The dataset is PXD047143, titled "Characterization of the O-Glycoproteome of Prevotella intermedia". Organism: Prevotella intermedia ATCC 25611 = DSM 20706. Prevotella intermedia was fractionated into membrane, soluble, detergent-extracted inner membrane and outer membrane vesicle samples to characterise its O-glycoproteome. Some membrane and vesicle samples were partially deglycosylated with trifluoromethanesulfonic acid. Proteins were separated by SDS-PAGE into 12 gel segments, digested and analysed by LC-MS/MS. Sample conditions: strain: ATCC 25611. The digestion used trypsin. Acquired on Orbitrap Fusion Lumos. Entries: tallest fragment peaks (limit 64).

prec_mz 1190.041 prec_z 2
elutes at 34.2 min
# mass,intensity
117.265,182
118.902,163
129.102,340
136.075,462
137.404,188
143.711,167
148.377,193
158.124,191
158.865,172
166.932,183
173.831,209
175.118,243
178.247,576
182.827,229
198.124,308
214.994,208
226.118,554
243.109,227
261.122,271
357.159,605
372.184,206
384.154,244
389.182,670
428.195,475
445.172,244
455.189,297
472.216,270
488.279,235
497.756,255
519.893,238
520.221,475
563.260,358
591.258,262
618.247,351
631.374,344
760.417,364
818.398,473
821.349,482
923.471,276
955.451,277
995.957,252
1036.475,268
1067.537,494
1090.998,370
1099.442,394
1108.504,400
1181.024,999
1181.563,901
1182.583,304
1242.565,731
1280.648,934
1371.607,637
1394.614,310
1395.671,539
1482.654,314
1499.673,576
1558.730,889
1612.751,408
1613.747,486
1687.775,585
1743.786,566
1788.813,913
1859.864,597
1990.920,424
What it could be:
  YPQMATEYDVNGSYENEKIK, 99%
Modified residues: none | Molecular formula: C104H155N25O37S | Monoisotopic mass: 2378.0736 Da | Share of listed intensity explained: 58% | Cleavages seen: 14 of 19 | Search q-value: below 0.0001 | Neutral mass: 2378.067 Da
Peak identities: prec-H2O^2 (1181.02), y11 (1280.65), y15 (1788.81), y10 (1181.56), y13 (1558.73), b3 (389.18), internal-PQM (357.16), y16 (1859.86), y14 (1687.78), internal-PQ (226.12), y12 (1395.67), y9 (1067.54), b7 (821.35), internal-PQMA (428.20), b4 (520.22), immonium Y (136.08), y17 (1990.92), y19^2 (1108.50), b9 (1099.44), y6 (760.42), a5 (563.26), y5 (631.37), y1-H2O (129.10), internal-PQ-CO (198.12), y7 (923.47), b2 (261.12), b5 (591.26), y17^2 (995.96), b2-H2O (243.11), internal-NEK (372.18)